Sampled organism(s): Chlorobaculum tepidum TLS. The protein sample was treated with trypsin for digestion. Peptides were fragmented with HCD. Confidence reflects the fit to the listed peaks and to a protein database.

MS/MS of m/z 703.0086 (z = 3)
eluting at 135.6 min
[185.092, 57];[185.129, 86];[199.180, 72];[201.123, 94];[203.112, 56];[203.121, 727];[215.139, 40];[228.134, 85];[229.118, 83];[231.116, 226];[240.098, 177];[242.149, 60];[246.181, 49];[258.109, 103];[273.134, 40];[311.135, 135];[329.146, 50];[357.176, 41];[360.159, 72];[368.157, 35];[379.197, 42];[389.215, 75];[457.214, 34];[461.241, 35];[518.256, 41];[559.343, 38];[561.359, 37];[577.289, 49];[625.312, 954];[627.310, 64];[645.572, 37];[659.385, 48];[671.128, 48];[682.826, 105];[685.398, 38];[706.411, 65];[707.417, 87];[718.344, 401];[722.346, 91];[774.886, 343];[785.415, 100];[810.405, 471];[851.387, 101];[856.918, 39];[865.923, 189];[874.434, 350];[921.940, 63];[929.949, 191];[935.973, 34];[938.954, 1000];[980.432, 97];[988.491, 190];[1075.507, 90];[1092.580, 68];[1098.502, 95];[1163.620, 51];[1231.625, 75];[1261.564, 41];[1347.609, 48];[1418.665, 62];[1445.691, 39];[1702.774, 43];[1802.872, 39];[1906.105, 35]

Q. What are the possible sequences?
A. MVEQAIADLREEGFEVDR
Confidence: confident, 99%

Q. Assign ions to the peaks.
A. AI internal = 185.129, VE-CO internal = 201.123, a2 = 203.121, VE internal = 229.118, b2 = 231.116, EQ-H2O internal = 240.098, EQ internal = 258.109, EQA-H2O internal = 311.135, EQA internal = 329.146, VEQ internal = 357.176, b3 = 360.159, y3 = 389.215, y4 = 518.256, y10²⁺ = 625.312, y11²⁺ = 682.826, y12²⁺ = 718.344, y6 = 722.346, y13²⁺ = 774.886, y14²⁺ = 810.405, y7 = 851.387, y15-NH3²⁺ = 865.923, y15²⁺ = 874.434, y16-H2O²⁺ = 929.949, y16²⁺ = 938.954, y8 = 980.432, y17²⁺ = 988.491, y11-NH3 = 1347.609, y12-NH3 = 1418.665

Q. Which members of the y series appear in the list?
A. y3, y4, y6, y7, y8, y10, y11, y12, y13, y14, y15, y16 and y17.